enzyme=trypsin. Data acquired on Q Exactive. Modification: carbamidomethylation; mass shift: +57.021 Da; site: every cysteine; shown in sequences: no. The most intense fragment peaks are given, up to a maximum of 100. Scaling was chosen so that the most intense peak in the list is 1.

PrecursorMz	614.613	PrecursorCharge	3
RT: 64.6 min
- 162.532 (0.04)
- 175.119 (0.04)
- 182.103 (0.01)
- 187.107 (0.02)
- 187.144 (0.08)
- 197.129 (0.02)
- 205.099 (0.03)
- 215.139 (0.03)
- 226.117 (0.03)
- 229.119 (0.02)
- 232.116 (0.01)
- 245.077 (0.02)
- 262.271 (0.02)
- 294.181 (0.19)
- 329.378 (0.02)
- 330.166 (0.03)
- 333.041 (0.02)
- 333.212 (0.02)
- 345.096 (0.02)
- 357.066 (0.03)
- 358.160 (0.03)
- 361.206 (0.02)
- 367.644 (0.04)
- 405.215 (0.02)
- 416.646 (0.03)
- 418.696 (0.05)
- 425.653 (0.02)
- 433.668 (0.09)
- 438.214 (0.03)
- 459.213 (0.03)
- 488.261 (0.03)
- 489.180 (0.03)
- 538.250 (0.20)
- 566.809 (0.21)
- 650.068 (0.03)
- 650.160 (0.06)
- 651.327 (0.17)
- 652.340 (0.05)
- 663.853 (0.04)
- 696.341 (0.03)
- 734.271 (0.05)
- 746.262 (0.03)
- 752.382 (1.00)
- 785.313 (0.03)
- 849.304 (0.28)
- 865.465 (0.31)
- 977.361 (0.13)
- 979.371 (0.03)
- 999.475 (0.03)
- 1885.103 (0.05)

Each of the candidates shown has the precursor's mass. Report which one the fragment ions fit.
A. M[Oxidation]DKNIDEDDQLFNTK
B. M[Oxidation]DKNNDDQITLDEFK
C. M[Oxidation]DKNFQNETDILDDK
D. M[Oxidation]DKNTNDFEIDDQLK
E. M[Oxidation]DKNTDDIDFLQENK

Best fit: B
Matching b and y ions: 0 for A, 10 for B, 0 for C, 0 for D and 0 for E.

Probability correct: 99%
Labelled peaks:
187.144: int. IT-CO
197.129: int. IT-H2O
215.139: int. IT
229.119: int. LD
245.077: int. DE
294.181: y2+
330.166: int. TLD
358.160: int. LDE
367.644: b6++
405.215: y3-H2O+
416.646: b7-NH3++
488.261: y8-H2O++
489.180: b8++
538.250: y4+
651.327: y5+
734.271: b6+
752.382: y6+
849.304: b7+
865.465: y7+
977.361: b8+